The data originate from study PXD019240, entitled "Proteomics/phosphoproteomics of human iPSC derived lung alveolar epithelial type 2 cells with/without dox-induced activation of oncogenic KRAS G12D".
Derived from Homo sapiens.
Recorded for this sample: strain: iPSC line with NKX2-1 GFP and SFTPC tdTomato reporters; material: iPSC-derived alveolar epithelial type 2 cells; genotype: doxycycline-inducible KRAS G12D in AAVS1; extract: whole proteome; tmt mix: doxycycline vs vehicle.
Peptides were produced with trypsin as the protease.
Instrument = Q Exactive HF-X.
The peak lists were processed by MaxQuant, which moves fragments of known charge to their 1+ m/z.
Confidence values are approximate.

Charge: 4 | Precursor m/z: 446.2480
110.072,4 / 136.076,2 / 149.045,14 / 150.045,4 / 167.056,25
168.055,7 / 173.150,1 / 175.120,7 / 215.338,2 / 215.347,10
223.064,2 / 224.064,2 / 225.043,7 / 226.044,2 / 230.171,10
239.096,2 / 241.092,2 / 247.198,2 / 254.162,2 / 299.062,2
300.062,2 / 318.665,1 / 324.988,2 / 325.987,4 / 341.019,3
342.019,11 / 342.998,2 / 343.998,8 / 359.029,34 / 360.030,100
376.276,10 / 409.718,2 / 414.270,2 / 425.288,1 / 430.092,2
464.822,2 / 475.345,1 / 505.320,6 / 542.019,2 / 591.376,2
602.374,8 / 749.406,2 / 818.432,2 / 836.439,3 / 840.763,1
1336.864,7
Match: RPHGSTLSVSASPEK[TMT6plex] - 90%
Mods: a TMT 6/10/11-plex tag on K15 | Chemical formula: C73[13C]4H129N22[15N]O25 | Calculated mass: 1780.9635 Da | Explained intensity: 16% | Source protein: USP6 N-terminal-like protein (USP6NL, Q92738) | Protein positions: 669-683 | Species: Homo sapiens | Observed mass: 1780.963 Da
What each peak is:
110.072,4 [imm. H] / 136.076,2 [unassigned] / 149.045,14 [unassigned] / 150.045,4 [unassigned] / 167.056,25 [unassigned]
168.055,7 [unassigned] / 173.150,1 [unassigned] / 175.120,7 [unassigned] / 215.338,2 [unassigned] / 215.347,10 [unassigned]
223.064,2 [unassigned] / 224.064,2 [unassigned] / 225.043,7 [unassigned] / 226.044,2 [unassigned] / 230.171,10 [cleaved tag]
239.096,2 [unassigned] / 241.092,2 [unassigned] / 247.198,2 [unassigned] / 254.162,2 [b2] / 299.062,2 [unassigned]
300.062,2 [unassigned] / 318.665,1 [b6²⁺] / 324.988,2 [unassigned] / 325.987,4 [unassigned] / 341.019,3 [unassigned]
342.019,11 [unassigned] / 342.998,2 [unassigned] / 343.998,8 [unassigned] / 359.029,34 [unassigned] / 360.030,100 [unassigned]
376.276,10 [y1] / 409.718,2 [b8-H2O²⁺] / 414.270,2 [unassigned] / 425.288,1 [unassigned] / 430.092,2 [unassigned]
464.822,2 [unassigned] / 475.345,1 [unassigned] / 505.320,6 [y2] / 542.019,2 [unassigned] / 591.376,2 [unassigned]
602.374,8 [y3] / 749.406,2 [b7] / 818.432,2 [b8-H2O] / 836.439,3 [b8] / 840.763,1 [unassigned]
1336.864,7 [unassigned]